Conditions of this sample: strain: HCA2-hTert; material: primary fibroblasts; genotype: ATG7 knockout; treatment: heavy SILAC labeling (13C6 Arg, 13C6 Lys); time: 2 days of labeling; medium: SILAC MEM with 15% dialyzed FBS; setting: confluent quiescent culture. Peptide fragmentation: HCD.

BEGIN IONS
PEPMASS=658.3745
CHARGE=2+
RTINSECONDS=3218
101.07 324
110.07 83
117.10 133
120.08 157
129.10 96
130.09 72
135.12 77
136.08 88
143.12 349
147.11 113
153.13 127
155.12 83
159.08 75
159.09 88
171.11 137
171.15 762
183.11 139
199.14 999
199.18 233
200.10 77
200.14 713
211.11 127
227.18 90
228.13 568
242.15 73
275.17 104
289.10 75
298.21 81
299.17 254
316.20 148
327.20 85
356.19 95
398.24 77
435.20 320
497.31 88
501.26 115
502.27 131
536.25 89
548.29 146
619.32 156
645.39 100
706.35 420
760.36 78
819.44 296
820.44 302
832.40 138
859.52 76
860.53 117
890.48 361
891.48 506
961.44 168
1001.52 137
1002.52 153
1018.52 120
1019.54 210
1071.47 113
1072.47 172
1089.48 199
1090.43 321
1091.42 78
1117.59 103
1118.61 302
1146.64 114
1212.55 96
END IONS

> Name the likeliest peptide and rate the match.
VVVQAISALC(cam)QK (99%)

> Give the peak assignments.
101.07 -> immonium Q, 129.10 -> y1-H2O, 130.09 -> y1-NH3, 147.11 -> y1, 171.15 -> a2, 199.14 -> b2, 275.17 -> y2, 298.21 -> b3, 299.17 -> VQA internal, 327.20 -> VVQ internal, 398.24 -> VVQA internal, 435.20 -> y3, 497.31 -> b5, 548.29 -> y4, 619.32 -> y5, 706.35 -> y6, 819.44 -> y7, 820.44 -> y7 isotope, 890.48 -> y8, 1001.52 -> y9-NH3, 1002.52 -> y9-NH3 isotope, 1117.59 -> y10

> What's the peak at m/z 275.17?
For m/z 275.17, the assignment is y2: the last 2 residues (QK), charge 1+.

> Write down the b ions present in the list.
b2, b3 and b5.

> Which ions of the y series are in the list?
y1, y2, y3, y4, y5, y6, y7, y8 and y10.